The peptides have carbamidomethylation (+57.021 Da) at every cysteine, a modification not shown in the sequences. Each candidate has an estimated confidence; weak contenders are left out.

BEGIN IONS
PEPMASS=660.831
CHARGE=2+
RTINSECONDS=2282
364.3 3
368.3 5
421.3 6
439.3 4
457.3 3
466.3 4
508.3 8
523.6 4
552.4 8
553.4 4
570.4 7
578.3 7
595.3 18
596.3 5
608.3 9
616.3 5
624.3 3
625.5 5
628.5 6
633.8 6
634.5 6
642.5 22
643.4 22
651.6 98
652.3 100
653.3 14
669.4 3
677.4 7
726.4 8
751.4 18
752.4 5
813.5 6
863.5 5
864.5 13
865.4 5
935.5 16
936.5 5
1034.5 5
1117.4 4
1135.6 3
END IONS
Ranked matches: {"GQTVALVGSSGCGK": 0.99}
PTMs: only the fixed ones
Formula: C53H93N17O20S
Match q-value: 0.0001
Observed mass: 1319.647 Da
Stretches of unproven order: G1-Q2, C12-K14
Peak assignments: 364.3 -> y3 | 368.3 -> b4-18 | 421.3 -> y4 | 439.3 -> b5-18 | 457.3 -> b5 | 508.3 -> y5 | 552.4 -> b6-18 | 570.4 -> b6 | 578.3 -> y6-17 | 595.3 -> y6 | 596.3 -> y6 isotope | 651.6 -> precursor-18^2 | 652.3 -> y7 | 653.3 -> y7 isotope | 669.4 -> b7 | 726.4 -> b8 | 751.4 -> y8 | 752.4 -> y8 isotope | 813.5 -> b9 | 864.5 -> y9 | 865.4 -> y9 isotope | 935.5 -> y10 | 936.5 -> y10 isotope | 1034.5 -> y11 | 1135.6 -> y12

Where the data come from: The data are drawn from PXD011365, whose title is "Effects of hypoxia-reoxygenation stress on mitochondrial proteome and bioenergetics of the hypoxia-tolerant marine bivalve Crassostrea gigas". Material from Magallana gigas was analysed. The sample: material: gill mitochondria; extract: phosphoprotein-enriched mitochondrial proteins. The digest was prepared with trypsin. The experiment used CID for fragmentation. Fragment tolerance: 0.5 m/z.